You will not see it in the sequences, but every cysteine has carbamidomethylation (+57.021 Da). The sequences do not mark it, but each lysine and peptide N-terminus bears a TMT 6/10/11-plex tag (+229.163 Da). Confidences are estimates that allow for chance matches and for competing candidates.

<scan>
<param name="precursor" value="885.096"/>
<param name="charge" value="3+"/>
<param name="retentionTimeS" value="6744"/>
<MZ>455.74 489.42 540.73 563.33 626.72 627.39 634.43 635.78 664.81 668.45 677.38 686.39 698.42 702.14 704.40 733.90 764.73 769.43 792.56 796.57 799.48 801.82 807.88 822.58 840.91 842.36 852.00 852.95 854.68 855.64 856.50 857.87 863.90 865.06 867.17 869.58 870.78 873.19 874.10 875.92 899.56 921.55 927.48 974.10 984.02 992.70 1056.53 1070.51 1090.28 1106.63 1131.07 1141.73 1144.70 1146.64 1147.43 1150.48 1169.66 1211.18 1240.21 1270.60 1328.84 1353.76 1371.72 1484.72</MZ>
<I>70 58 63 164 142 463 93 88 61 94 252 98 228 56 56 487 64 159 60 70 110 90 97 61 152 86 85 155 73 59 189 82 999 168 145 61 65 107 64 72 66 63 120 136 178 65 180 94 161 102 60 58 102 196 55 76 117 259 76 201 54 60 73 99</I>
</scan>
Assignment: M(ox)TGGGFGGCTVTLLEASAAPHAM(ox)R, 99%
Modified residues: oxidation on M1 and oxidation on M23 | Formula: C108[13C]4H182N31[15N]O36S3 | Monoisotopic mass: 2652.2661 Da | Protein: Galactokinase (GALK1, P51570) | Protein positions: 343-366 | Protein's organism: Homo sapiens | Observed mass: 2652.266 Da
Annotation:
* 627.39 = y5
* 698.42 = y6
* 769.43 = y7
* 856.50 = y8
* 927.48 = y9
* 1056.53 = y10
* 1169.66 = y11
* 792.56 = y15(2+)
* 796.57 = b6
* 1070.51 = b9
* 1270.60 = b11
* 1371.72 = b12
* 686.39 = b12(2+)
* 1484.72 = b13
* 799.48 = b14(2+)
* 863.90 = b15(2+)
* 899.56 = b16(2+)
* 1131.07 = b21(2+)
* 1240.21 = b23(2+)
* 1353.76 = b12-H2O
* 677.38 = b12-H2O(2+)
* 733.90 = b13-H2O(2+)

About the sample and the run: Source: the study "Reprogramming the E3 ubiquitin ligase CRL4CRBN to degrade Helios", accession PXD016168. Biological source: Homo sapiens. The sample: run type: fraction series; strain: Jurkat; material: cells; health: T-cell acute lymphoblastic leukemia cell line; time: 4 hours; tmt channels: vehicle (DMSO) x3, ALV1 1 µM, ALV2 1 µM; fraction: 16. The peptides come from proteins digested with trypsin. Acquisition: CID on Orbitrap Fusion Lumos. The fragment scans are low resolution (about ±0.5 m/z).